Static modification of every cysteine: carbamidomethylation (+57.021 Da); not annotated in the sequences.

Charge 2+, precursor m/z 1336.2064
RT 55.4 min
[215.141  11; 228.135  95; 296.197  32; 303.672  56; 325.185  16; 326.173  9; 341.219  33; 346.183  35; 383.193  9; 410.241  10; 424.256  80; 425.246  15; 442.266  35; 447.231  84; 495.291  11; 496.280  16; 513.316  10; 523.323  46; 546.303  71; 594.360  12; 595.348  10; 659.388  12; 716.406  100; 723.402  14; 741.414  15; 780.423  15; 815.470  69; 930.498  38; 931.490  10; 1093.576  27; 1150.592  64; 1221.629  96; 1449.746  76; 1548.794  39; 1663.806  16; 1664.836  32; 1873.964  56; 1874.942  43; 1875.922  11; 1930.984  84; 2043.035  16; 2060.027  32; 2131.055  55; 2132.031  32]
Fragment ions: 716.406 is y(7) | 1221.629 is y(12) | 228.135 is b(2) | 447.231 is y(4) | 1930.984 is y(19) | 424.256 is b(4)-H2O | 1449.746 is y(14) | 546.303 is y(5) | 815.470 is y(8) | 1150.592 is y(11) | 1873.964 is y(18) | 2131.055 is y(21) | 523.323 is b(5)-H2O | 1548.794 is y(15) | 930.498 is y(9) | 442.266 is b(4) | 346.183 is y(3) | 341.219 is b(3) | 2060.027 is y(20) | 1093.576 is y(10) | 1663.806 is y(16) | 2043.035 is y(20)-NH3 | 425.246 is b(4)-NH3 | 741.414 is b(7) | 780.423 is b(8)-H2O | 723.402 is b(7)-H2O | 594.360 is b(6)-H2O | 659.388 is y(6) | 215.141 is internal LT | 595.348 is b(6)-NH3 | 326.173 is internal PLD | 383.193 is internal GPLD
Top hit: VQLTVAEGPLDVLDAGYDVGIVTGNR
Posterior probability: 0.99
Could also be: n/a
Modified residues: none
Elemental formula: C117H191N31O40
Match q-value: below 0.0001
Order not fixed by the main ion series: V1-Q2, P9-L10, L13-D14, G24-R26

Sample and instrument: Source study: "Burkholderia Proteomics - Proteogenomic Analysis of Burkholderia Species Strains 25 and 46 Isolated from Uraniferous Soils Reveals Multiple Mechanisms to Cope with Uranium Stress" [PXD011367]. Sampled organism(s): Burkholderia sp. H5.7(2011). Recorded for this sample: strain: SRS-46; genome: SAMN08567954; material: cells; treatment: untreated (no uranium); dose: 0 µM uranium; time: 1 day; medium: 4 M medium with 0.04% yeast extract. Enzyme: trypsin. Which instrument? Q Exactive.